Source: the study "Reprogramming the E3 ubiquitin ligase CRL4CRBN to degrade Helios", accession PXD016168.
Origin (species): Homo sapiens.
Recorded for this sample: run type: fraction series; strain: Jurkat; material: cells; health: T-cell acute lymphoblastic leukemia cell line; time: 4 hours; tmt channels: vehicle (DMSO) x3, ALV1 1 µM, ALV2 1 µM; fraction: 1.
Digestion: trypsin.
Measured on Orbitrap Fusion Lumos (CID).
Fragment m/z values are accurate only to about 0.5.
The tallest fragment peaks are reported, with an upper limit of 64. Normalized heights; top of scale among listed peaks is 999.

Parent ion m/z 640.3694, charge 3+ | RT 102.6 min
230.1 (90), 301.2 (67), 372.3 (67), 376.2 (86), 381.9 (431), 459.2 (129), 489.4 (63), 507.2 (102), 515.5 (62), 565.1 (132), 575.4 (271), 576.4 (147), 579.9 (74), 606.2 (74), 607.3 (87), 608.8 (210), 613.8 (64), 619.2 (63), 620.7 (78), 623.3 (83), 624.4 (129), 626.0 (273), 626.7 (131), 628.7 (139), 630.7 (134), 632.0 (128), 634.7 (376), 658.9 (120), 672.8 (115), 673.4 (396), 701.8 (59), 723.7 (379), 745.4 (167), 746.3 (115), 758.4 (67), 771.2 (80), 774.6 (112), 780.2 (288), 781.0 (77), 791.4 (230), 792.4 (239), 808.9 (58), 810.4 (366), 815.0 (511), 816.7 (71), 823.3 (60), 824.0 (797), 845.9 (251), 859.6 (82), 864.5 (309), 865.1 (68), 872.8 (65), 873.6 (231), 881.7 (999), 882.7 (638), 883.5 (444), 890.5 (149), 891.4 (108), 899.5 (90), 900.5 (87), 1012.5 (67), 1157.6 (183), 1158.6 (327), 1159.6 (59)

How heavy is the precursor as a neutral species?
(m/z − 1.00728) × 3 = 1918.086 Da.

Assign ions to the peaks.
{"b1": 301.2, "b2": 372.3, "b5++": 381.9, "b3": 459.2, "b8++": 515.5, "b9++": 565.1, "y5": 575.4, "b4": 606.2, "b10++": 608.8, "parent-H2O+++": 634.7, "b11++": 672.8, "b12++": 723.7, "b5-NH3": 745.4, "y14++": 774.6, "b13++": 780.2, "y7": 791.4, "y15++": 810.4, "b14++": 823.3, "b6": 859.6, "b15++": 872.8, "y8": 890.5, "y8 iso1": 891.4, "b7-NH3": 899.5, "b8-NH3": 1012.5, "y11": 1157.6}

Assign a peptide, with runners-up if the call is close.
(tmt)-AASFRPGLVSETLSVR
Conf.: almost certain

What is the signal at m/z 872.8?
m/z 872.8 is due to b15++, that is, the first 15 residues (AASFRPGLVSETLSV), charge 2+.

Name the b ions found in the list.
b1, b2, b3, b4, b5, b6, b8, b9, b10, b11, b12, b13, b14 and b15.